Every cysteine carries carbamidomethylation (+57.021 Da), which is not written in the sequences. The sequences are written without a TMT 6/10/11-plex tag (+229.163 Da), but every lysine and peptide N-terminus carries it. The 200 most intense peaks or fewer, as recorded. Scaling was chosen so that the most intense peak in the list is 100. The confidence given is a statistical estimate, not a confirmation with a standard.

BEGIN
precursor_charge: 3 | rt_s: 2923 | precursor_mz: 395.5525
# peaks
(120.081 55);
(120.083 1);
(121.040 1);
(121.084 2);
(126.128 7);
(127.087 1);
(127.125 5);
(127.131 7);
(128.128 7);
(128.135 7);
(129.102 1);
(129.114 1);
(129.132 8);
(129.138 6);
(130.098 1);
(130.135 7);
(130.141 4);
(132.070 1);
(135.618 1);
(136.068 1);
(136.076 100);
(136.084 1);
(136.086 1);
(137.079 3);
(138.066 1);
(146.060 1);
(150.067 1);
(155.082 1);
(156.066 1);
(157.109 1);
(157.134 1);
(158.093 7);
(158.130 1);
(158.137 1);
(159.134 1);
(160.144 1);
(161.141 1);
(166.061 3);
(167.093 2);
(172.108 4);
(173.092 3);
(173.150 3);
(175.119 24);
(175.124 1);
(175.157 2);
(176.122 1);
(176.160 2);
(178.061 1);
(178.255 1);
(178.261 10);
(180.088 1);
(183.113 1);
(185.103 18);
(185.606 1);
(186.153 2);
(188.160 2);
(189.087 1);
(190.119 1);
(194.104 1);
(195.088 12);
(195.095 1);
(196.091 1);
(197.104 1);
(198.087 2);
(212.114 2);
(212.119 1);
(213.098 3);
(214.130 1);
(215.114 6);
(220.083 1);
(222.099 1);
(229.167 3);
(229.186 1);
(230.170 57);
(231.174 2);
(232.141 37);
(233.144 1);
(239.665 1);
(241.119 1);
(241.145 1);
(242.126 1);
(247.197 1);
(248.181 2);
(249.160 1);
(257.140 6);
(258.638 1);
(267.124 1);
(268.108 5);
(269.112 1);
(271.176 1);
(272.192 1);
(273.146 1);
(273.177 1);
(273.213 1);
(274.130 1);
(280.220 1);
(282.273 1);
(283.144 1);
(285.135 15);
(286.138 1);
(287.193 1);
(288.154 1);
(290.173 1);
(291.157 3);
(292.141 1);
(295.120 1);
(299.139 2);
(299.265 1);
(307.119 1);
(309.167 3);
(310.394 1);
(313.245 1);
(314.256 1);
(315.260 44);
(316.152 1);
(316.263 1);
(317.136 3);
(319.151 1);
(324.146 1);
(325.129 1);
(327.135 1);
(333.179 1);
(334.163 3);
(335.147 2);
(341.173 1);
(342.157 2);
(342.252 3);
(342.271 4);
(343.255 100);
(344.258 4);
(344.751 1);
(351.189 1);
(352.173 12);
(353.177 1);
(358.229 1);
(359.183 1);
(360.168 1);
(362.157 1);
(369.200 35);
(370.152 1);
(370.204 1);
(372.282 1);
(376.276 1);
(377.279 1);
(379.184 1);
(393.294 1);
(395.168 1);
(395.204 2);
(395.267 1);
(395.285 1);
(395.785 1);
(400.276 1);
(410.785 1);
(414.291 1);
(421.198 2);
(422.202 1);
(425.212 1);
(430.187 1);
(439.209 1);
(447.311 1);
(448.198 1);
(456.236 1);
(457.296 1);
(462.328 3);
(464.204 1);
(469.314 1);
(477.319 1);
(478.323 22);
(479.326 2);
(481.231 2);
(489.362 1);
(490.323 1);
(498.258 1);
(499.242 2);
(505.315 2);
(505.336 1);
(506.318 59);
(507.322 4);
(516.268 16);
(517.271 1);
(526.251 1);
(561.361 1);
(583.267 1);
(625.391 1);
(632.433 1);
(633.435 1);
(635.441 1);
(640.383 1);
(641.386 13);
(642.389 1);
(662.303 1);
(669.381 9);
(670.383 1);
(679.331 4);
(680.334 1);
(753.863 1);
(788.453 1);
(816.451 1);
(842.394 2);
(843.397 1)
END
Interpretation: LYYFHGR
Est. probability: 0.99
Formula: C55[13C]4H82N13[15N]O12 | Precursor mass error: +1.3 ppm | Matched intensity: 84% | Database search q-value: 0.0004 | Protein: Glutathione S-transferase (LOC100753254, G3I5H1) | Residues the ladder does not order: none
Interpreted peaks:
  120.081 imm(F)
  121.084 imm(F) M+1
  126.128 reporter
  127.125 reporter
  127.131 reporter
  128.128 reporter
  128.135 reporter
  129.114 imm(R)
  129.132 reporter
  129.138 reporter
  130.135 reporter
  130.141 reporter
  136.076 imm(Y)
  137.079 imm(Y) M+1
  157.109 y1-H2O
  158.093 y1-NH3
  167.093 int HG-CO
  175.119 y1
  176.122 y1 M+1
  185.103 y3^2
  185.606 y3^2 M+1
  195.088 int HG
  196.091 int HG M+1
  214.130 y2-H2O
  215.114 y2-NH3
  230.170 intact tag
  231.174 intact tag M+1
  232.141 y2
  233.144 y2 M+1
  257.140 int FH-CO
  258.638 y4^2
  285.135 int FH
  286.138 int FH M+1
  299.139 int YY-CO
  315.260 a1
  316.263 a1 M+1
  327.135 int YY
  342.157 int FHG
  343.255 b1
  344.258 b1 M+1
  351.189 y3-H2O
  352.173 y3-NH3
  353.177 y3-NH3 M+1
  369.200 y3
  370.204 y3 M+1
  448.198 int YFH
  478.323 a2
  479.326 a2 M+1
  498.258 y4-H2O
  499.242 y4-NH3
  506.318 b2
  507.322 b2 M+1
  516.268 y4
  517.271 y4 M+1
  641.386 a3
  642.389 a3 M+1
  662.303 y5-NH3
  669.381 b3
  670.383 b3 M+1
  679.331 y5
  680.334 y5 M+1
  788.453 a4
  816.451 b4
  842.394 y6
  843.397 y6 M+1

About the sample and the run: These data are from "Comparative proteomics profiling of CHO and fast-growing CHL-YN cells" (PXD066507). The sample was prepared from Cricetulus griseus. RIPA lysis, DTT/iodoacetamide, SP3 cleanup, on-bead trypsin digestion, TMT10plex labelling, pooling, basic reversed-phase fractionation into 24 fractions; nanoLC C18 90 min gradient, Orbitrap Fusion Lumos, data-dependent top-15 HCD MS2. Experimental condition: tmt channels: CHO-K1-IgG cells, CHL-YN-IgG cells, lung tissue (triplicates); fraction: 24. For digestion, trypsin was used. MS2 spectra: HCD, acquired on Orbitrap Fusion Lumos.